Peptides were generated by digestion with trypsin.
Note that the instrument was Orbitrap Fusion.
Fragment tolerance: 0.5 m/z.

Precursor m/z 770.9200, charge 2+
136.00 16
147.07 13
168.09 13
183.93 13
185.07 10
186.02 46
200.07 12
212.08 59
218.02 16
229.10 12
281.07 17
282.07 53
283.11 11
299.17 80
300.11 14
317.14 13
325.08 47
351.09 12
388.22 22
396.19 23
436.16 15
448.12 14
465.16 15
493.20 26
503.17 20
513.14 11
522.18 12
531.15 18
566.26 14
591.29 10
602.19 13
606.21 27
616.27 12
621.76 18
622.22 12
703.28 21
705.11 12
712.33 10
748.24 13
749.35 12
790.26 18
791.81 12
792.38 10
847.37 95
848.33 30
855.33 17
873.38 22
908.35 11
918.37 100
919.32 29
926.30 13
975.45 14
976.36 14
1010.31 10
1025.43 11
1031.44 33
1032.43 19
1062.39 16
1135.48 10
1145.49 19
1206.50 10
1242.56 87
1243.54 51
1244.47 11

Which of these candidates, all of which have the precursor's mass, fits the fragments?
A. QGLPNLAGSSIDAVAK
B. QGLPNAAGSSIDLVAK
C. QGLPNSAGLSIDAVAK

It is A, QGLPNLAGSSIDAVAK.

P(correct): 0.99
Ion assignments: 147.07 (y1), 186.02 (b2), 200.07 (y2-H2O), 218.02 (y2), 281.07 (b3-H2O), 282.07 (b3-NH3), 299.17 (b3), 317.14 (y3), 388.22 (y4), 396.19 (b4), 493.20 (b5-NH3), 503.17 (y5), 606.21 (b6-NH3), 616.27 (y6), 621.76 (y13++), 703.28 (y7), 790.26 (y8), 847.37 (y9), 848.33 (y9 isotope), 908.35 (b10-NH3), 918.37 (y10), 919.32 (y10 isotope), 1031.44 (y11), 1032.43 (y11 isotope), 1135.48 (b12-H2O), 1145.49 (y12), 1206.50 (b13-H2O), 1242.56 (y13), 1243.54 (y13 isotope)